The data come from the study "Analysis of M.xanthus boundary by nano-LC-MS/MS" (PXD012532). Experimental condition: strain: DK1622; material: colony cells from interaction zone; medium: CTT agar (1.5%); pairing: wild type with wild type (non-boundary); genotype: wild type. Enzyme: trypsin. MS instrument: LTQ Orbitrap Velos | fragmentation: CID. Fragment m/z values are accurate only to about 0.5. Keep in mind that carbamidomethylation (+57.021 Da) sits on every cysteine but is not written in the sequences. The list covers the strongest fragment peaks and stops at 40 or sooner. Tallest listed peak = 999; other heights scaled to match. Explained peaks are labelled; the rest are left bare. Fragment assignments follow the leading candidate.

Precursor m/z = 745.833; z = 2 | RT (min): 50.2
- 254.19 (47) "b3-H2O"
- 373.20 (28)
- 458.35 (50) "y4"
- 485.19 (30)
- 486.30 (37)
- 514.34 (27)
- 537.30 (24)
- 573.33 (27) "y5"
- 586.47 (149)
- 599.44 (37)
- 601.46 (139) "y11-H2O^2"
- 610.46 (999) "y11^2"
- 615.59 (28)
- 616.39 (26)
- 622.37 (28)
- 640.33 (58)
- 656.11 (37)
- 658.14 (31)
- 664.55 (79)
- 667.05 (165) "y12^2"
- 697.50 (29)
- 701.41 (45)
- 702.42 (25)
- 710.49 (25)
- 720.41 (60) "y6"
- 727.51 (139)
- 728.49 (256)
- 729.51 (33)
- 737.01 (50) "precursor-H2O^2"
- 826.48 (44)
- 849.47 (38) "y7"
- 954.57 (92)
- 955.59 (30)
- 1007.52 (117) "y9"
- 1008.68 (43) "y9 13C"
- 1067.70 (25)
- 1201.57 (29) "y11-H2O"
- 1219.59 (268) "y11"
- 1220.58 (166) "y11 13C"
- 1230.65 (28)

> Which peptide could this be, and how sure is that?
GTLPDGTEFDSSHK (prob. 90%)